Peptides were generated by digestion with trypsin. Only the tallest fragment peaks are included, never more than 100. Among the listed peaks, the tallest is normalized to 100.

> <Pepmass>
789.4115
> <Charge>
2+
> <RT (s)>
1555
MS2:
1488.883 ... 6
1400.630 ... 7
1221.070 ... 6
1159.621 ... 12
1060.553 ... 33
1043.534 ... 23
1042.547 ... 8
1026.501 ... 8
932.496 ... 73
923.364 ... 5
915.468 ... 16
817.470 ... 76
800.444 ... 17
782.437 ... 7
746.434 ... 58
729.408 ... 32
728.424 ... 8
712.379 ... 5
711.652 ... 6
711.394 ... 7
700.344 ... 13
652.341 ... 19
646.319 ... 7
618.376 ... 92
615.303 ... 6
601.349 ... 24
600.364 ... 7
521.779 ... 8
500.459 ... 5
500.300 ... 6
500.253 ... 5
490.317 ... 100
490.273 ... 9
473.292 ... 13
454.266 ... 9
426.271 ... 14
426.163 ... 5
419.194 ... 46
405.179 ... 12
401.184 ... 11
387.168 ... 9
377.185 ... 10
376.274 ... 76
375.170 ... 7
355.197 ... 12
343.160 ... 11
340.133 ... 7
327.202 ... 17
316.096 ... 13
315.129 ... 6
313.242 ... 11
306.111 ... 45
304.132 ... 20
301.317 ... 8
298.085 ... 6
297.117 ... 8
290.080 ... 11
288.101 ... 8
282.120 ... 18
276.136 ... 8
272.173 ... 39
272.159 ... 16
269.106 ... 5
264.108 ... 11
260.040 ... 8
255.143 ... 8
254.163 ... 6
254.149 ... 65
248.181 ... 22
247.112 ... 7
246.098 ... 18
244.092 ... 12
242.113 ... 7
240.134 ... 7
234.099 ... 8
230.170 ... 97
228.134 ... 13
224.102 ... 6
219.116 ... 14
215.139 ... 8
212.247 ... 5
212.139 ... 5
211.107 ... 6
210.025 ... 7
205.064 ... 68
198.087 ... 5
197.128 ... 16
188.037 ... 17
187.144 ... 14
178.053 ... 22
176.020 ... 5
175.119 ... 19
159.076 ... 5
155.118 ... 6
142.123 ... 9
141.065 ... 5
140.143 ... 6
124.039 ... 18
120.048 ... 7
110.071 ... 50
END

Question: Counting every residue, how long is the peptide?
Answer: Its length is 12 residues.

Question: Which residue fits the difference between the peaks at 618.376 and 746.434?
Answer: It works out to 128.058, which fits glutamine (Q) (residue mass 128.059).

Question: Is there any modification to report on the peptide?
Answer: Yes. Reportable: oxidation on M4 and a TMT 6/10/11-plex tag on K12.

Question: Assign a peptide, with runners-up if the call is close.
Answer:
1) LTGM[Oxidation]VQDAQQNK[TMT6plex] (0.99)

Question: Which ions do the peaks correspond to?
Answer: 490.317 -> y2, 230.170 -> cleaved tag, 618.376 -> y3, 817.470 -> y5, 376.274 -> y1, 932.496 -> y6, 205.064 -> int. GM[Oxidation], 254.149 -> b3-H2O, 746.434 -> y4, 419.194 -> b4, 306.111 -> int. TGM[Oxidation], 1060.553 -> y7, 729.408 -> y4-NH3, 601.349 -> y3-NH3, 1043.534 -> y7-NH3, 304.132 -> int. GM[Oxidation]V, 800.444 -> y5-NH3, 197.128 -> b2-H2O, 915.468 -> y6-NH3, 272.159 -> b3, 219.116 -> int. M[Oxidation]V-CO, 187.144 -> a2, 228.134 -> int. VQ, 473.292 -> y2-NH3, 405.179 -> int. TGM[Oxidation]V, 355.197 -> b4-CH4SO, 1159.621 -> y8, 244.092 -> int. QD, 401.184 -> b4-H2O, 343.160 -> int. VQD, 454.266 -> b5-CH4SO, 728.424 -> y4-H2O, 1042.547 -> y7-H2O, 288.101 -> int. TGM[Oxidation]-H2O, 215.139 -> b2, 521.779 -> y7-H2O++, 646.319 -> b6, 600.364 -> y3-H2O, 375.170 -> int. M[Oxidation]VQ, 247.112 -> int. M[Oxidation]V, 315.129 -> int. QDA, 159.076 -> int. TG, 141.065 -> int. TG-H2O, 500.253 -> b5-H2O

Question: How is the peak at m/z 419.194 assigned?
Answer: You are looking at b4 at m/z 419.194, which corresponds to the first 4 residues (LTGM), charge 1+.

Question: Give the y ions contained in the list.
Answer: y1, y2, y3, y4, y5, y6, y7 and y8.